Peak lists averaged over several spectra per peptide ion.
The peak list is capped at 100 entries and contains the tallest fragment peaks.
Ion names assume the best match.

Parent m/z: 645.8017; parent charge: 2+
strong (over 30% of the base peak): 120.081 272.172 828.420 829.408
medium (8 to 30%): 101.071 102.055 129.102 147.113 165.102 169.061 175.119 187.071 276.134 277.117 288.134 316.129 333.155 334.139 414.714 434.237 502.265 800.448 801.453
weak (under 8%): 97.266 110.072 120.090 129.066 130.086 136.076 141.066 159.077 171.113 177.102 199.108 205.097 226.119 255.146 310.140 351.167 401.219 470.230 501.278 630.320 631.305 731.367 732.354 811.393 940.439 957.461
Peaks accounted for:
- 101.071: imm(Q)
- 102.055: a1
- 120.081: imm(F)
- 159.077: a2
- 169.061: b2-H2O
- 171.113: internal PT-CO
- 175.119: y1
- 177.102: internal GF-CO
- 187.071: b2
- 199.108: internal PT
- 205.097: internal GF
- 226.119: internal QP
- 255.146: y2-NH3
- 272.172: y2
- 276.134: internal FQ
- 316.129: b3-H2O
- 333.155: internal GFQ
- 334.139: b3
- 401.219: y3
- 470.230: y8-H2O^2
- 502.265: y4
- 631.305: y5
- 732.354: y6
- 811.393: y7-H2O
- 829.408: y7
- 940.439: y8-NH3
- 957.461: y8
ID: EGFQPTETQ[+0.9840]PR
Certainty: moderate
Close rivals: EGFQ[+0.9840]PTETQPR, very weak
The site of the modification is ambiguous.
Organism: Escherichia coli

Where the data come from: The sample was obtained from Escherichia coli. Fragmentation type: HCD.